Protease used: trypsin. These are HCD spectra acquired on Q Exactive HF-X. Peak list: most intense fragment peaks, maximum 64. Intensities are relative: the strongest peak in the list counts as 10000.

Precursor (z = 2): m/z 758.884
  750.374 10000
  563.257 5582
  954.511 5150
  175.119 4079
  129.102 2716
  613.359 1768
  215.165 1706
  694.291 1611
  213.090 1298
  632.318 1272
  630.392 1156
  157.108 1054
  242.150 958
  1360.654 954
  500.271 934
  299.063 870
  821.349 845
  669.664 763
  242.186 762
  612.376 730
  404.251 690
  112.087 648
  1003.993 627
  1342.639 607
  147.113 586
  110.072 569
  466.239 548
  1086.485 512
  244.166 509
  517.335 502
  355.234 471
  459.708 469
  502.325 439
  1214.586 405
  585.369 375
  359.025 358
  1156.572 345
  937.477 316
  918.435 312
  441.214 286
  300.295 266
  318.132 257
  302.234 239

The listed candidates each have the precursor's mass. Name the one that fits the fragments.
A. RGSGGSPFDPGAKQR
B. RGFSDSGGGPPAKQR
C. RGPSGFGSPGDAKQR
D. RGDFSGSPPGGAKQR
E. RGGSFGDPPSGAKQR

B, which is RGFSDSGGGPPAKQR. b and y ion matches: 5 for A, 10 for B, 5 for C, 7 for D and 5 for E.

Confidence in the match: 0.99
Annotated peaks: {"112.087": "R-NH3 immonium", "157.108": "y1-H2O", "175.119": "y1", "459.708": "b10 2+", "563.257": "b5", "750.374": "precursor-NH3 2+", "821.349": "b9", "937.477": "y10-NH3", "954.511": "y10", "1086.485": "b12", "1156.572": "y12", "1214.586": "b13", "1342.639": "b14", "1360.654": "y14"}